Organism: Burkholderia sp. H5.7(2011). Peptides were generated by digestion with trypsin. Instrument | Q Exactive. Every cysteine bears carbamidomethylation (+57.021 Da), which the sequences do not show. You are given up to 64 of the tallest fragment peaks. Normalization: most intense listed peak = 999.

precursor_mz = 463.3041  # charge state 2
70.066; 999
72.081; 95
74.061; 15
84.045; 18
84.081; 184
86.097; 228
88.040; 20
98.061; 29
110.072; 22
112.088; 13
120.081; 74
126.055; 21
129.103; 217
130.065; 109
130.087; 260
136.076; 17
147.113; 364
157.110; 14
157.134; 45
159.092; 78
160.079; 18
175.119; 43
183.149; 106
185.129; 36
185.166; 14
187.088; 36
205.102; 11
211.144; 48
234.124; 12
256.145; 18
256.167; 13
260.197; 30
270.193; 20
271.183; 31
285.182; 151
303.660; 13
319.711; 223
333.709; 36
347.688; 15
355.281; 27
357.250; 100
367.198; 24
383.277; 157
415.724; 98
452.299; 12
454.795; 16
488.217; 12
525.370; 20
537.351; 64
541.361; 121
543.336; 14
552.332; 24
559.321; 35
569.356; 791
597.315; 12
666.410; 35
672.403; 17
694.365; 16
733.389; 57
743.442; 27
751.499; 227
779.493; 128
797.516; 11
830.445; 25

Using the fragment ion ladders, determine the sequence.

The precursor appears at m/z 463.3041 with charge 2+; its neutral mass is 924.594 Da.

The y ladder begins at 19.018 (water plus a proton) and is read from the C-terminus:
y1 147.113: +128.095 = K
y2 260.197: +113.084 = L/I
y3 357.250: +97.053 = P
Beyond the last y ion, up to the whole peptide (MH+): 568.35 = a gap, not read here

b fragments, read from the N-terminus, starting with one proton (1.007):
b2 270.193: +269.186 = a gap, perhaps L/I + R
b3 383.277: +113.084 = L/I
b4 569.356: +186.079 = W
b5 666.410: +97.054 = P
b6 779.493: +113.083 = L/I
Remainder from the last b ion to MH+ minus water: 128.10 = K

The steps fix <269.186>LWPLK, where a mass stands for residues that they leave open. L stands for leucine or isoleucine, which have the same mass.

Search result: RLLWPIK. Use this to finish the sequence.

RL weighs 269.185, for the gap of 269.186.
The peptide's calculated mass is 924.591 Da.

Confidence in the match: confident
What each peak is: 147.113 -> y(1), 260.197 -> y(2), 357.250 -> y(3), 270.193 -> b(2), 383.277 -> b(3), 569.356 -> b(4), 285.182 -> b(4)^2, 666.410 -> b(5), 333.709 -> b(5)^2, 779.493 -> b(6), 129.103 -> y(1)-H2O, 130.087 -> y(1)-NH3, 552.332 -> b(4)-NH3, 355.281 -> a(3), 541.361 -> a(4), 751.499 -> a(6), 454.795 -> precursor-NH3^2, 183.149 -> PI-CO internal, 211.144 -> PI internal, 70.066 -> Imm-P, 84.081 -> Imm-K-NH3, 86.097 -> Imm-L/I, 112.088 -> Imm-R-NH3, 159.092 -> Imm-W